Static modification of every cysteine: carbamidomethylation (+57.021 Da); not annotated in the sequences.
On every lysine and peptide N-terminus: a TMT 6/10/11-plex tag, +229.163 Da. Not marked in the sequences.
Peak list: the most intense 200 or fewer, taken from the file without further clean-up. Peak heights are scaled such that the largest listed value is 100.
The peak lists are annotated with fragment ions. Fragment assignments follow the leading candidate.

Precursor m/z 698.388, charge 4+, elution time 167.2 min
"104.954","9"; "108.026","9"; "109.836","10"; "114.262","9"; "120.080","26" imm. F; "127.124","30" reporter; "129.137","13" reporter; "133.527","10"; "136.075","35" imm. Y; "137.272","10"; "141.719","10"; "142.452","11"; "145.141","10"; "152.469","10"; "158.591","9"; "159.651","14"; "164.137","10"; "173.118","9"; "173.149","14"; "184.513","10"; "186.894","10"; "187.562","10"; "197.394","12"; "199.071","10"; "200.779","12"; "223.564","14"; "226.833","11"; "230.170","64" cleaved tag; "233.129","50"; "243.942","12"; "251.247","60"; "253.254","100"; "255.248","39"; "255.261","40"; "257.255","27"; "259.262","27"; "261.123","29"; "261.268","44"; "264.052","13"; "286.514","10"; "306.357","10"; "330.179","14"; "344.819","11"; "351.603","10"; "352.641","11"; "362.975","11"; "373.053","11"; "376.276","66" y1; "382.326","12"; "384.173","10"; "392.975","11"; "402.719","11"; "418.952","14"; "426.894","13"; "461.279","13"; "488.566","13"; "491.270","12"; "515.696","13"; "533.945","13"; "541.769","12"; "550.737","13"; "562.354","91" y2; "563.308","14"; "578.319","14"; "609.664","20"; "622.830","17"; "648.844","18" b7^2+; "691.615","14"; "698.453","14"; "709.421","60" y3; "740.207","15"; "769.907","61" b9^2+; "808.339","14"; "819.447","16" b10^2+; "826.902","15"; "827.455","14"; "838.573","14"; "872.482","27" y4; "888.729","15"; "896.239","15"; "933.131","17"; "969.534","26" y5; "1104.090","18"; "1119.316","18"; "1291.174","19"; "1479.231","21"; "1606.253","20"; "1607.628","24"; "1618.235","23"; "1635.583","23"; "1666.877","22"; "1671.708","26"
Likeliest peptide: EYSNKDTLEVALPYFWK
Reliability: almost certain
Not ruled out: none close
PTMs: only the fixed ones; Molecular formula: C124[13C]12H203N24[15N]3O35; Matched intensity: 28%; Cleavages seen: 8 of 16; Source protein: Elongation factor 1-gamma (MGAL_10B038562, A0A8B6FH66); Species: Mytilus galloprovincialis; Measured neutral mass: 2789.523 Da

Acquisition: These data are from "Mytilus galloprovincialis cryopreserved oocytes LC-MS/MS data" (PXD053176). Taxonomy: Mytilus galloprovincialis. Conditions of this sample: material: oocytes; multiplexed conditions: seawater control, DMSO 1.5 M, ethylene glycol 1.5 M, each cryoprotectant with flash freezing or monitored slow freezing; fraction: 7. enzyme=trypsin. Data acquired on LTQ Orbitrap Elite.